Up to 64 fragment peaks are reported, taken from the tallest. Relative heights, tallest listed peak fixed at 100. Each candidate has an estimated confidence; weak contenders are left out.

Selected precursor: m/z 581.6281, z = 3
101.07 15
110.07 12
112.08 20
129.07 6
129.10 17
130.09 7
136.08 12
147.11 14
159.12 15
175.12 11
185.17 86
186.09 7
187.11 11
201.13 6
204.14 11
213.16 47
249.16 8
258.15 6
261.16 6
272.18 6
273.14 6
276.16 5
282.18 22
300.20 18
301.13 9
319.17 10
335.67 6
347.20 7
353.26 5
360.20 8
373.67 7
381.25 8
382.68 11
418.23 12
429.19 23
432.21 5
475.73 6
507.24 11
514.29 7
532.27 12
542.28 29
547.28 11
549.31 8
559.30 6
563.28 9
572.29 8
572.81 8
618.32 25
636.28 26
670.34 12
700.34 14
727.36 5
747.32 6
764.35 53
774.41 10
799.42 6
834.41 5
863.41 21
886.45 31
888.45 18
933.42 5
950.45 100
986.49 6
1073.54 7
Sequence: HYGALQGQNK(fo)AEAAEK
Probability correct: 0.90
Mods: formylation on K10 | Calculated mass: 1741.8384 Da | Cleavages seen: 13 of 15 | Precursor neutral mass: 1741.862 Da | Residues the ladder does not order: H1-Y2, G3-A4
Annotated peaks:
101.07 15 imm Q
110.07 12 imm H
112.08 20 ?
129.07 6 ?
129.10 17 y1-H2O+
130.09 7 y1-NH3+
136.08 12 imm Y
147.11 14 y1+
159.12 15 ?
175.12 11 ?
185.17 86 ?
186.09 7 ?
187.11 11 ?
201.13 6 ?
204.14 11 ?
213.16 47 ?
249.16 8 ?
258.15 6 y2-H2O+
261.16 6 ?
272.18 6 ?
273.14 6 a2+
276.16 5 y2+
282.18 22 ?
300.20 18 ?
301.13 9 b2+
319.17 10 ?
335.67 6 b6++
347.20 7 y3+
353.26 5 ?
360.20 8 ?
373.67 7 ?
381.25 8 ?
382.68 11 ?
418.23 12 y4+
429.19 23 b4+
432.21 5 ?
475.73 6 ?
507.24 11 ?
514.29 7 ?
532.27 12 ?
542.28 29 b5+
547.28 11 y5+
549.31 8 ?
559.30 6 ?
563.28 9 b10++
572.29 8 ?
572.81 8 ?
618.32 25 y6+
636.28 26 ?
670.34 12 b6+
700.34 14 ?
727.36 5 b7+
747.32 6 ?
764.35 53 ?
774.41 10 y7+
799.42 6 ?
834.41 5 ?
863.41 21 ?
886.45 31 ?
888.45 18 y8+
933.42 5 ?
950.45 100 ?
986.49 6 ?
1073.54 7 y10+

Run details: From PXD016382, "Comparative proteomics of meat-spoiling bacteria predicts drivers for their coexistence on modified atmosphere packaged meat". Conditions of this sample: material: bacterial cells; medium: meat simulation medium; time: exponential growth phase. Enzyme used for proteolysis: trypsin. Acquisition: HCD on Q Exactive HF-X.